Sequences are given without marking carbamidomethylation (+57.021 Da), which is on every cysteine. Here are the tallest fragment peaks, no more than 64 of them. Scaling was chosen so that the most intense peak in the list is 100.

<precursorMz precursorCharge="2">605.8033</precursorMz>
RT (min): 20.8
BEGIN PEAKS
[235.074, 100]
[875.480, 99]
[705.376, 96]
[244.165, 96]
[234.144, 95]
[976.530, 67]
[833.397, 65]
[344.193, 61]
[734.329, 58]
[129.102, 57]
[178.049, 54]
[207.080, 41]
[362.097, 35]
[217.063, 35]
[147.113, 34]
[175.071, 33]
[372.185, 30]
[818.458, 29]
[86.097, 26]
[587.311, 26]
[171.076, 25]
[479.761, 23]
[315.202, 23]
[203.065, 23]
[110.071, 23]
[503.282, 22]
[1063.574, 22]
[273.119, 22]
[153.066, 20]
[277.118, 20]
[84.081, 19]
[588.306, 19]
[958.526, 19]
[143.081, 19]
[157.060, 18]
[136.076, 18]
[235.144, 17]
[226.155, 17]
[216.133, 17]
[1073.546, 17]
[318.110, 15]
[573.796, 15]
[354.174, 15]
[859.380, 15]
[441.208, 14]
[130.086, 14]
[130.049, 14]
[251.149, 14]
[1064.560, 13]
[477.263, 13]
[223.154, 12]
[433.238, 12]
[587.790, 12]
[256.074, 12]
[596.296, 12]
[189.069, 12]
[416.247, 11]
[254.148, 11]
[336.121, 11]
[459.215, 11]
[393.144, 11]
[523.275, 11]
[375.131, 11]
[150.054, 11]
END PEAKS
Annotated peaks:
- imm(K-NH3), 84.081
- imm(L/I), 86.097
- y1-H2O, 129.102
- y1-NH3, 130.086
- y1, 147.113
- b2-CH4SO, 171.076
- a2, 207.080
- b2-H2O, 217.063
- y2-H2O, 226.155
- b2, 235.074
- y2, 244.165
- y3, 315.202
- b3-H2O, 318.110
- b3, 336.121
- b4-H2O, 375.131
- b4, 393.144
- y4, 416.247
- y10-H2O++, 479.761
- y5, 503.282
- y11-H2O++, 523.275
- y7, 705.376
- y8, 818.458
- y9, 875.480
- y10-H2O, 958.526
- y10, 976.530
- y11, 1063.574
Best match: M[Oxidation]STGLTTSTAPK [firm, 99%]
Mods: oxidation on M1
Chemical formula: C49H87N13O20S
Error: +0.8 ppm
Intensity explained: 51%
Backbone bonds with an ion: 10 of 11
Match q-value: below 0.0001
Protein's organism: Nasonia vitripennis
Observed mass: 1209.592 Da
Order not shown by the fragments: none

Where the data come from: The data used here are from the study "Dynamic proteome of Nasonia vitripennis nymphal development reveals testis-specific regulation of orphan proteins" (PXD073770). The analysed material came from Nasonia vitripennis. The digestion used trypsin. Instrument used: Q Exactive HF.